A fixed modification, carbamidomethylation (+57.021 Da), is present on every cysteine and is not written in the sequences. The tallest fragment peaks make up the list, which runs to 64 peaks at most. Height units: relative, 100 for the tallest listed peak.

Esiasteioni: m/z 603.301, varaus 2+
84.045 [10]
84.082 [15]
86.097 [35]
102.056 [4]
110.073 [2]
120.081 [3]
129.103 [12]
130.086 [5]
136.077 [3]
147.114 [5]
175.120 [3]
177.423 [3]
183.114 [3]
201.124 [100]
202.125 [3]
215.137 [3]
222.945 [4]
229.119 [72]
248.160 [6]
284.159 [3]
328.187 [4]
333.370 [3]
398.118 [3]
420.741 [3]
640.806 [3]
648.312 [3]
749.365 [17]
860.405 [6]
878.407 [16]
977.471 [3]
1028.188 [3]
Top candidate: DLVETGDEVTK
Confidence in the match: 99%
Close rivals: -
Mods: none
Elemental formula: C50H84N12O22
Monoisotopic mass: 1204.5823 Da
Bond coverage: 6 of 10
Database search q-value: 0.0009
From protein: Homoserine dehydrogenase (SMACR_06351, A0A8S8ZYU5)
Taxon: Sordaria macrospora
Precursor neutral mass: 1204.587 Da
Order not fixed by the main ion series: D1-L2, G6-V9
Ions assigned:
84.045 [10] imm E-18
84.082 [15] imm K-17
86.097 [35] imm L/I
102.056 [4] imm E
110.073 [2] ?
120.081 [3] ?
129.103 [12] y1-18
130.086 [5] y1-17
136.077 [3] ?
147.114 [5] y1
175.120 [3] ?
177.423 [3] ?
183.114 [3] ?
201.124 [100] a2
202.125 [3] a2+i
215.137 [3] ?
222.945 [4] ?
229.119 [72] b2
248.160 [6] y2
284.159 [3] ?
328.187 [4] b3
333.370 [3] ?
398.118 [3] ?
420.741 [3] ?
640.806 [3] ?
648.312 [3] y6
749.365 [17] y7
860.405 [6] y8-18
878.407 [16] y8
977.471 [3] y9
1028.188 [3] ?

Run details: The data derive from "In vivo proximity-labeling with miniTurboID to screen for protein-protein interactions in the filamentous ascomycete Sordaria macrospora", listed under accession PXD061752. The material is from Sordaria macrospora. The sample: material: mycelium, biotin affinity-enriched proteins; medium: Biomalt maize medium. The protease here was trypsin. The mass spectrometer used for acquisition was Q Exactive HF. The peak lists were processed by MaxQuant, which moves fragments of known charge to their 1+ m/z.